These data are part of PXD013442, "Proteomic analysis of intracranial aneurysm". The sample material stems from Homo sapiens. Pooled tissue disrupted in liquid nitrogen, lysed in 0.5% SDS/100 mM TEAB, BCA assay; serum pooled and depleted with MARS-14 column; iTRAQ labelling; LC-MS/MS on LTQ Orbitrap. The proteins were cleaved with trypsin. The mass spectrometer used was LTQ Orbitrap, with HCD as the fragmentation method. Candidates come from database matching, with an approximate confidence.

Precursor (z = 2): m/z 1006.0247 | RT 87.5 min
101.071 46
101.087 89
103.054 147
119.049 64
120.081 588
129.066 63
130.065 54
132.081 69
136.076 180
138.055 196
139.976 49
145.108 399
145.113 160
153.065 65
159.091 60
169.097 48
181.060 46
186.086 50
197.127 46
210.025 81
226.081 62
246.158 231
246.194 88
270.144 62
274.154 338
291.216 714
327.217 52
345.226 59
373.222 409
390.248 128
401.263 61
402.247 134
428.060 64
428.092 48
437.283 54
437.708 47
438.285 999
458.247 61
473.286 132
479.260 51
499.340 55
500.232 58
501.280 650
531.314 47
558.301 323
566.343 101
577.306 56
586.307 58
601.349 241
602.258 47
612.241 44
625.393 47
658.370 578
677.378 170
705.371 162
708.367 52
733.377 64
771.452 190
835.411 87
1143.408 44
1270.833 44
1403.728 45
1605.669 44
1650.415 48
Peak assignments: 438.285 = y2; 291.216 = y1; 501.280 = b3; 120.081 = imm. F; 658.370 = y4; 373.222 = b2; 145.108 = tag ion; 274.154 = b1; 558.301 = b4; 601.349 = y3; 246.158 = a1; 771.452 = y5; 136.076 = imm. Y; 677.378 = a5; 705.371 = b5; 473.286 = a3; 345.226 = a2; 186.086 = int(QG); 101.071 = imm. Q
Candidate sequences:
  (+144.10)-EVQGFESATFLGYFK(+144.10): firm, 99%
Modified residues: an iTRAQ 4-plex tag on the N-terminus and an iTRAQ 4-plex tag on K15 | Elemental formula: C90[13C]6H139N19[15N]2O26 | Monoisotopic mass: 2010.0342 Da | Mass error: +0.3 ppm | Share of listed intensity explained: 68% | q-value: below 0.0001 | Observed mass: 2010.035 Da | Residues whose order the peaks leave open: E6-F10